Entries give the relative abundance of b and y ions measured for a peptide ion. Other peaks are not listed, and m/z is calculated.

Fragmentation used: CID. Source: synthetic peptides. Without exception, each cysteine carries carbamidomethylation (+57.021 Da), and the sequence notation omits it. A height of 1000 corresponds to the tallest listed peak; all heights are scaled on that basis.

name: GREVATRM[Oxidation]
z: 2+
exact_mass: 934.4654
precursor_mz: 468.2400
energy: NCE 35
x: [166.053,214.130,343.172,385.717,423.202,439.729,442.241,494.239,513.278,593.308,722.350,770.427]
height: [428,143,143,1000,571,143,286,143,143,286,286,428]
ion: ["y1","b2","b3","b7^2","y3","y7^2","b4","y4","b5","y5","y6","b7"]

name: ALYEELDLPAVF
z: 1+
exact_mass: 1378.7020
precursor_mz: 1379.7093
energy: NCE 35
x: [433.245,546.329,606.277,661.356,719.361,774.440,834.388,903.482,947.472,1032.525,1044.525,1115.562,1195.588,1214.630]
height: [30,30,40,10,60,10,240,20,1000,20,40,170,20,1000]
ion: ["y4","y5","b5","y6","b6","y7","b7","y8","b8","y9","b9","b10","y10","b11"]

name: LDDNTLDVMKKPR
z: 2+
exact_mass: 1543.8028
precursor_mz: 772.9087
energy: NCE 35
x: [229.118,272.172,344.145,379.739,400.267,437.252,458.188,528.362,544.318,559.236,573.279,601.340,637.326,658.853,659.402,672.320,685.853,716.367,758.471,787.347,873.497,886.415,986.582,1017.456,1087.629,1145.551,1201.672,1273.646,1370.698]
height: [12,157,36,24,205,24,48,157,60,60,36,349,36,650,590,72,48,1000,446,48,349,48,205,36,108,12,12,145,36]
ion: ["b2","y2","b3","y6^2","y3","y7^2","b4","y4","y9^2","b5","b10^2","y10^2","b11^2","y11^2","y5","b6","b12^2","y12^2","y6","b7","y7","b8","y8","b9","y9","b10","y10","b11","b12"]

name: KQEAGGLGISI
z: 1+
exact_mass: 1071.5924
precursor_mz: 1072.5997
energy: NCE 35
x: [386.203,457.241,514.262,571.283,616.366,684.367,687.404,741.389,816.446,854.473,941.505,944.505]
height: [10,40,40,50,20,290,30,120,30,1000,390,70]
ion: ["b3","b4","b5","b6","y7","b7","y8","b8","y9","b9","b10","y10"]

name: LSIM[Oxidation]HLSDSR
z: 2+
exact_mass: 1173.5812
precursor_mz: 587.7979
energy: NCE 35
x: [175.119,201.123,262.151,314.207,357.680,377.178,399.713,431.198,457.226,461.243,464.210,487.740,500.742,531.256,577.294,598.302,711.386,714.353,798.418,861.388,913.445,974.472,1000.477]
height: [31,21,1000,21,52,31,42,135,21,52,229,302,21,156,125,52,156,344,52,135,875,31,21]
ion: ["y1","b2","y2","b3","y6^2","y3","b7^2","y7^2","b8^2","b4","y4","y8^2","b9^2","y9^2","y5","b5","b6","y6","b7","y7","b8","y8","b9"]

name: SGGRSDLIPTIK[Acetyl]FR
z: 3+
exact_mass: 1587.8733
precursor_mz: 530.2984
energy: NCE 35
x: [322.187,393.709,402.242,442.235,492.293,549.301,605.377,634.354,673.326,706.425,786.410,803.477]
height: [10,440,1000,10,30,10,10,20,80,10,550,220]
ion: ["y2","b8^2","y6^2","b9^2","y3","b11^2","y4","b12^2","b7","y5","b8","y6"]

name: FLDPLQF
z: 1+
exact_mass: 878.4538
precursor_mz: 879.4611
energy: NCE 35
x: [294.145,376.187,504.282,586.324,619.309,714.382,732.393]
height: [20,20,540,190,240,1000,30]
ion: ["y2","b3","y4","b5","y5","b6","y6"]

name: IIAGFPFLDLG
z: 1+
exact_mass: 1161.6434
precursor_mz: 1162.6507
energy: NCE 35
x: [502.302,599.355,661.356,746.424,808.424,859.508,865.445,936.483,974.535,1049.567,1087.619]
height: [40,40,1000,190,120,400,240,460,660,70,880]
ion: ["b5","b6","y6","b7","y7","b8","y8","y9","b9","y10","b10"]

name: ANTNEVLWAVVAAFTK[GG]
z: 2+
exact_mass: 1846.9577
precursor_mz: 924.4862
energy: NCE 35
x: [261.156,287.135,362.203,401.178,460.764,509.272,530.221,553.803,580.309,610.345,629.289,651.346,659.880,724.401,742.373,750.414,781.422,831.946,849.483,928.452,999.489,1098.558,1106.599,1197.626,1219.683,1268.663,1318.752,1339.700,1447.794,1486.769,1561.837,1587.817]
height: [30,60,610,80,210,660,240,150,540,200,160,700,290,210,300,890,280,470,750,60,360,410,1000,520,720,210,310,420,60,220,130,210]
ion: ["y1","b3","y2","b4","y8^2","y3","b5","y9^2","y4","y10^2","b6","y5","y11^2","y12^2","b7","y6","y13^2","y14^2","y7","b8","b9","b10","y9","b11","y10","b12","y11","b13","y12","b14","y13","b15"]

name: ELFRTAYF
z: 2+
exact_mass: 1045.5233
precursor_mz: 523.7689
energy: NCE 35
x: [166.086,243.134,273.655,324.179,329.150,359.698,390.202,400.187,441.229,459.248,501.234,546.303,647.351,657.336,718.388,804.404,881.452]
height: [540,45,11,22,629,11,34,45,1000,67,247,56,34,79,259,146,584]
ion: ["y1","b2","b4^2","b5^2","y2","b6^2","b3","y3","b7^2","y7^2","y4","b4","b5","y5","b6","y6","b7"]

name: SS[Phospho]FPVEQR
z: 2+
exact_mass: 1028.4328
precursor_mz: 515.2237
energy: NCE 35
x: [175.119,255.038,303.178,314.674,388.208,402.106,432.220,471.708,499.159,531.289,598.227,628.341,727.270,775.410,855.328]
height: [70,90,180,140,180,140,160,110,60,50,80,1000,80,170,40]
ion: ["y1","b2","y2","y5^2","y6^2","b3","y3","y7^2","b4","y4","b5","y5","b6","y6","b7"]

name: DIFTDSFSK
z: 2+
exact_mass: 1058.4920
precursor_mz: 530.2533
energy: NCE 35
x: [229.118,234.145,376.187,381.213,416.198,468.245,472.740,477.234,583.272,592.261,684.320,831.388,913.394]
height: [260,10,80,10,140,20,10,40,70,10,230,1000,10]
ion: ["b2","y2","b3","y3","y7^2","y4","y8^2","b4","y5","b5","y6","y7","b8"]

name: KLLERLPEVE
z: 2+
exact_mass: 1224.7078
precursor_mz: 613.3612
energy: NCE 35
x: [242.186,247.129,355.270,425.779,473.224,484.313,490.300,492.772,539.835,549.314,586.308,640.414,742.409,753.498,850.551,871.452,979.594,984.536,1078.662,1097.620]
height: [40,50,40,70,190,40,340,20,1000,70,130,90,110,270,30,140,140,450,50,380]
ion: ["b2","y2","b3","b7^2","y4","b4","b8^2","y8^2","b9^2","y9^2","y5","b5","y6","b6","b7","y7","b8","y8","b9","y9"]

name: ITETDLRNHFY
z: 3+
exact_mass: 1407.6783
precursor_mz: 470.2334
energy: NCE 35
x: [182.081,215.139,329.150,425.222,533.259,540.775,560.256,597.781,614.309,648.304]
height: [20,80,30,770,80,30,110,1000,70,840]
ion: ["y1","b2","y2","y6^2","y8^2","b9^2","b5","y9^2","b10^2","y10^2"]